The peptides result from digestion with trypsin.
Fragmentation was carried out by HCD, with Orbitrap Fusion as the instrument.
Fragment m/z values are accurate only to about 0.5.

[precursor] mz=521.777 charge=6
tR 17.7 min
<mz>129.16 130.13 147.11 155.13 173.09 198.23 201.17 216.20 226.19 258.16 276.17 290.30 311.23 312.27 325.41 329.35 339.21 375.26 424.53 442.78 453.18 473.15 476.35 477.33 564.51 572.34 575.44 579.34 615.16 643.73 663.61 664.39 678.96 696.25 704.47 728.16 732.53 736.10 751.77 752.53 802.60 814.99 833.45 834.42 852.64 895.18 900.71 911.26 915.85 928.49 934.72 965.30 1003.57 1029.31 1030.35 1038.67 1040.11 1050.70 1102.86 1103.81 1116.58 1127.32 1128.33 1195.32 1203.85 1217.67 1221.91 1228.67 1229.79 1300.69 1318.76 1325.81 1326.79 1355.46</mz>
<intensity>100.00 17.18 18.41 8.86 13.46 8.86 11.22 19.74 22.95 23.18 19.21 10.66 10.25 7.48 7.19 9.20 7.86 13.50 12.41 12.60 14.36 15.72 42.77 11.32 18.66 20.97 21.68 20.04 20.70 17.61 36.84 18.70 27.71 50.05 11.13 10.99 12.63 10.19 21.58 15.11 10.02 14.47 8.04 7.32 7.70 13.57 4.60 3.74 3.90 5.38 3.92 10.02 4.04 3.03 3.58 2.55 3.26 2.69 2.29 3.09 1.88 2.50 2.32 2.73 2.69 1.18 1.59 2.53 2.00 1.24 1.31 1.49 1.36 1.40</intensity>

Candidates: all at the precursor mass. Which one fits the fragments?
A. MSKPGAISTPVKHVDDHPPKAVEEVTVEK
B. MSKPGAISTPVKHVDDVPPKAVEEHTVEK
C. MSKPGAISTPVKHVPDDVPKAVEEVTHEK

MSKPGAISTPVKHVDDHPPKAVEEVTVEK, choice A. Count of matched b and y ions: 23 for A, 15 for B and 12 for C.

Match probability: 99%
Fragment matches:
- y1-18, 129.16
- y1, 147.11
- b2-18, 201.17
- y2-18, 258.16
- y2, 276.17
- y3, 375.26
- y4, 476.35
- y4 13C, 477.33
- b6, 572.34
- y5, 575.44
- y11(2+), 615.16
- y17(3+), 643.73
- y12(2+), 663.61
- y6, 704.47
- y20(3+), 751.77
- y7, 833.45
- y25(3+), 895.18
- y17(2+), 965.30
- y9, 1003.57
- y18(2+), 1029.31
- y20(2+), 1127.32
- y11, 1228.67
- y11 13C, 1229.79
- y12, 1325.81
- y12 13C, 1326.79